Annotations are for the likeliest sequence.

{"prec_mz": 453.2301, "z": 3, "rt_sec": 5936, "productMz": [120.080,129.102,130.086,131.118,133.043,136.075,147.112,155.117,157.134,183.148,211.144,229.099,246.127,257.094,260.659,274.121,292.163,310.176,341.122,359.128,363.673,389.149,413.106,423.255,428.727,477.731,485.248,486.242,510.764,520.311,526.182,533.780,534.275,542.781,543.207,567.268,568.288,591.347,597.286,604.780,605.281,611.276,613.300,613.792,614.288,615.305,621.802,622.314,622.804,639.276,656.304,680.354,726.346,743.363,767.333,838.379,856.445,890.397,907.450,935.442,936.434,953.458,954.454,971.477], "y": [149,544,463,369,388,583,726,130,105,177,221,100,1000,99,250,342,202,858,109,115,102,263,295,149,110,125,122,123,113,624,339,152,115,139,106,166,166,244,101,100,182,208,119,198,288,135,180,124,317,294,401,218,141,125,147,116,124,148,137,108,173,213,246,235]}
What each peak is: no ion series assigned
Putative IDs: no peptide assigned
Neutral mass: 1356.668 Da

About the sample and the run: Species of origin: Homo sapiens. Conditions of this sample: material: L-PRF conditioned medium; extract: conditioned medium, 3 kDa ultrafiltration. Cleaved with trypsin. Note that the data were acquired on LTQ Orbitrap Elite with HCD fragmentation.